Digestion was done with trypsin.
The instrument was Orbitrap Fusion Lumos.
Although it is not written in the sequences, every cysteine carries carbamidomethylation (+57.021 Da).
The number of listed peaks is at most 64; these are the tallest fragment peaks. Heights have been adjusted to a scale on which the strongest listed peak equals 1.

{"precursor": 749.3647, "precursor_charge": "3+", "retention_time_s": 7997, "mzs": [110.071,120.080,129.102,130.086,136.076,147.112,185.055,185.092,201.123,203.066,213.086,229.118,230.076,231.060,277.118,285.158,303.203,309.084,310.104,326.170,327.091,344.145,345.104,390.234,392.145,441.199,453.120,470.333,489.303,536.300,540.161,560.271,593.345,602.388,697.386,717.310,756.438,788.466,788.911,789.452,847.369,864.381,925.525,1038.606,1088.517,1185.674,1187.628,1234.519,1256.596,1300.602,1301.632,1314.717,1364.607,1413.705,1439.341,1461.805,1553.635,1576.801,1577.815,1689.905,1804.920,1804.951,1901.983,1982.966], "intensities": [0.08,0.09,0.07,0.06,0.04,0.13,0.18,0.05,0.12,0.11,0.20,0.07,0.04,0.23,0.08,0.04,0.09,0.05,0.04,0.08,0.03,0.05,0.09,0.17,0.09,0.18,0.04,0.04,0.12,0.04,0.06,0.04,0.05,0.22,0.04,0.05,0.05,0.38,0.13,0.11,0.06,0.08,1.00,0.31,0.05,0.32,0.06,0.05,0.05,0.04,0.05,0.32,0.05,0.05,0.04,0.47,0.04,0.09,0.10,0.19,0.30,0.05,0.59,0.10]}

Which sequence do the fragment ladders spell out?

At charge 3+, a precursor m/z of 749.3647 gives a neutral mass of 2245.072 Da.

y series, read from the C-terminus, beginning at water plus a proton (19.018):
y1 147.112: +128.094 = K
y 303.203: +156.091 = a gap that may be R, or G + V (this step gives no order)
y 390.234: +87.031 = S
y 489.303: +99.069 = V
y 602.388: +113.085 = L/I
y 788.466: +186.078 = W
y 925.525: +137.059 = H
y 1038.606: +113.081 = L/I
y 1185.674: +147.068 = F
y 1314.717: +129.043 = E
y 1461.805: +147.088 = F
y 1689.905: +228.100 = a gap that may be D + L/I, or E + V, or M + P, or N + N (this step gives no order)
y 1804.920: +115.015 = D
y 1901.983: +97.063 = P
Whole peptide (MH+) minus the last y ion: 344.10 = an unassigned stretch

b series, read from the N-terminus, starting from a proton (1.007):
b2 231.060: +230.053 = possibly D + D
b3 345.104: +114.044 = N

These singly charged ions give only part of the sequence: (230.053 Da)NPD(228.100 Da)FEFLHWLVS(156.091 Da)K. L = Leu or Ile.

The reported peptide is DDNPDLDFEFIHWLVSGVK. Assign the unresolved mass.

- DD: calculated 230.054, observed 230.053
- LD: calculated 228.111, observed 228.100
- GV: calculated 156.090, observed 156.091
Peptide mass: 2245.069 Da (calculated).

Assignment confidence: 0.99
Fragment annotation:
147.112 y1
303.203 y3
390.234 y4
489.303 y5
602.388 y6
788.466 y7
925.525 y8
1038.606 y9
1185.674 y10
593.345 y10^2
1314.717 y11
1461.805 y12
1576.801 y13
788.911 y13^2
1689.905 y14
1804.920 y15
1901.983 y16
231.060 b2
345.104 b3
129.102 y1-18
130.086 y1-17
327.091 b3-18
540.161 b5-17
203.066 a2
185.092 internal PD-28
201.123 internal DL-28
213.086 internal PD
229.118 internal DL
230.076 internal DN
277.118 internal FE
326.170 internal PDL
344.145 internal DLD
392.145 internal DFE
441.199 internal PDLD
536.300 internal HWLV
717.310 internal PDLDFE
110.071 H immonium
120.080 F immonium
1577.815 y13 M+1